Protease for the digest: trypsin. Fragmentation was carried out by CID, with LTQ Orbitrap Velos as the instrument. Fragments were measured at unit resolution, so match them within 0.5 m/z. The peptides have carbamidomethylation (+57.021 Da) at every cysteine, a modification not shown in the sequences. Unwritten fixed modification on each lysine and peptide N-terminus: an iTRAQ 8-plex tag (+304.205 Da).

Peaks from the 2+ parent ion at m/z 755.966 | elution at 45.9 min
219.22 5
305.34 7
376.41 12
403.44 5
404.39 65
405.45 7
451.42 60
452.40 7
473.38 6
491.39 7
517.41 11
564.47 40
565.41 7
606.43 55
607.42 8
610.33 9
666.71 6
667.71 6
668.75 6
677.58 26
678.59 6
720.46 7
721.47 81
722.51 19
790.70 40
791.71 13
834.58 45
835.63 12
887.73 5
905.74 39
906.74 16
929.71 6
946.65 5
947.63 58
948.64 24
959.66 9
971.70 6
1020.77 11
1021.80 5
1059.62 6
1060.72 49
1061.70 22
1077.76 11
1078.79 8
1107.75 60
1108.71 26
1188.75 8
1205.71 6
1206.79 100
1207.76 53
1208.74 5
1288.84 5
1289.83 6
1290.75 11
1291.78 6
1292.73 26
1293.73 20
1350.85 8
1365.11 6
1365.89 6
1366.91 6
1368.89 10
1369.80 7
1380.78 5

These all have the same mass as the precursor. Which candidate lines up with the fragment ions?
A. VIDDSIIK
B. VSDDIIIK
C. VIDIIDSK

VSDDIIIK, listed as B. Ion types: b and y; matched: 9 for A, 14 for B and 5 for C.

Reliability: 0.99
Annotation: {"376.41": "a1", "404.39": "b1", "405.45": "b1 M+1", "451.42": "y1", "452.40": "y1 M+1", "473.38": "b2-H2O", "491.39": "b2", "564.47": "y2", "565.41": "y2 M+1", "606.43": "b3", "607.42": "b3 M+1", "677.58": "y3", "678.59": "y3 M+1", "721.47": "b4", "722.51": "b4 M+1", "790.70": "y4", "791.71": "y4 M+1", "834.58": "b5", "835.63": "b5 M+1", "887.73": "y5-H2O", "905.74": "y5", "906.74": "y5 M+1", "929.71": "b6-H2O", "947.63": "b6", "948.64": "b6 M+1", "1020.77": "y6", "1021.80": "y6 M+1", "1060.72": "b7", "1061.70": "b7 M+1", "1107.75": "y7", "1108.71": "y7 M+1"}